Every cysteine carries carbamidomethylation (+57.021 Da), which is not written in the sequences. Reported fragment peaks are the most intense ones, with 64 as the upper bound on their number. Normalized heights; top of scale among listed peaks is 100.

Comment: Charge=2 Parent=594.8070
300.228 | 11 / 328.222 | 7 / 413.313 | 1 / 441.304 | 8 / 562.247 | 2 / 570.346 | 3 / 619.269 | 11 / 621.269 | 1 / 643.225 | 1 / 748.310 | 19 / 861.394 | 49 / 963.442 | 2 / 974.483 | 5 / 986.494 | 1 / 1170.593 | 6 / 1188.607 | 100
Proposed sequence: K[hydroxyisobutyryl]LLEGEEER
Confidence: fairly high
Not ruled out: none
Modifications: hydroxyisobutyrylation on K1
Molecular formula: C50H85N13O20
Intensity explained: 95%
Cleavages seen: 5 of 8
Observed mass: 1187.599 Da
Order taken from the database: E6-R9
Matched peaks:
300.228 | 11 = a2 / 328.222 | 7 = b2 / 413.313 | 1 = a3 / 441.304 | 8 = b3 / 562.247 | 2 = y4 / 570.346 | 3 = b4 / 619.269 | 11 = y5 / 621.269 | 1 = unknown / 643.225 | 1 = unknown / 748.310 | 19 = y6 / 861.394 | 49 = y7 / 963.442 | 2 = unknown / 974.483 | 5 = y8 / 986.494 | 1 = unknown / 1170.593 | 6 = unknown / 1188.607 | 100 = parent

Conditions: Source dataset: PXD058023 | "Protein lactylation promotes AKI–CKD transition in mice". Sample from Mus musculus. Recorded for this sample: material: kidney. The proteins underwent trypsin digestion. For these measurements the instrument was timsTOF Pro. Fragment m/z values are singly charged equivalents where a charge could be assigned, and as recorded otherwise.